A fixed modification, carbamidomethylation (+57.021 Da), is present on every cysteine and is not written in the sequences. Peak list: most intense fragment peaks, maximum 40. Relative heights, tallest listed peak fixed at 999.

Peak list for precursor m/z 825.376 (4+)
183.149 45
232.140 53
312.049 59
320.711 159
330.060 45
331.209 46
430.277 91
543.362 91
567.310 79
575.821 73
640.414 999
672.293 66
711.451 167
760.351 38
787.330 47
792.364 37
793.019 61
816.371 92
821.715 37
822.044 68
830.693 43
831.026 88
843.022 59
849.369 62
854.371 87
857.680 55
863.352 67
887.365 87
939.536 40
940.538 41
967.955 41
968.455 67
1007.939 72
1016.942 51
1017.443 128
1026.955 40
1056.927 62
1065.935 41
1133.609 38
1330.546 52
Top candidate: no confident match

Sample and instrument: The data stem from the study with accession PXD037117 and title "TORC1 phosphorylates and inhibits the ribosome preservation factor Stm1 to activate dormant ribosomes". The study's record names Saccharomyces cerevisiae and Homo sapiens. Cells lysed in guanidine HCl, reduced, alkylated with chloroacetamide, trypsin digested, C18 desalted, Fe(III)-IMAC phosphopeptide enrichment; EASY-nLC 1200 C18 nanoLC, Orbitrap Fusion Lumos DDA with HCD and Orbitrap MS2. Sample details: extract: phosphopeptides (Fe(III)-IMAC enrichment). Acquisition instrument: Orbitrap Fusion Lumos.